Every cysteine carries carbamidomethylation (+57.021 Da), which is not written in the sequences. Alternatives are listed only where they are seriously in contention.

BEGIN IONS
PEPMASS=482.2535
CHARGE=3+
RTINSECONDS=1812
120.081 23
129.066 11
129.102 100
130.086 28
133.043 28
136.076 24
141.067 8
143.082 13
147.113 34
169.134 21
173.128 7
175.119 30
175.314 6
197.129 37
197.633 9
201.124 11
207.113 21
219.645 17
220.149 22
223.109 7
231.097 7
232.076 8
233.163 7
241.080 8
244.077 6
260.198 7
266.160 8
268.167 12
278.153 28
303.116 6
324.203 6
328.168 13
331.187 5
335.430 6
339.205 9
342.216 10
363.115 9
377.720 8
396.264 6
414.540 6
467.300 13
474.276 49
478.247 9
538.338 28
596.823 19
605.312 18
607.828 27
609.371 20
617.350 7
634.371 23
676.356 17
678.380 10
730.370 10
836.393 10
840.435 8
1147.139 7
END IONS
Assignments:
147.113: y1
278.153: y2
474.276: y4
605.312: y5
676.356: y6
836.393: y7
143.082: b2
467.300: b5
538.338: b6
609.371: b7
840.435: b9
129.102: y1-H2O
130.086: y1-NH3
268.167: int. PVA
328.168: int. MPV
339.205: int. PVAA
363.115: int. CAM
396.264: int. AKPV
133.043: immonium C(cam)
Putative IDs:
1) AAKPVAACAMPVMK (confidence 99%)
Modified residues: only the fixed ones | Calculated monoisotopic mass: 1443.7400 Da | Share of listed intensity explained: 49% | Backbone bonds with an ion: 9 of 13

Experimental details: Protease used: trypsin. Spectra were acquired on Q Exactive HF.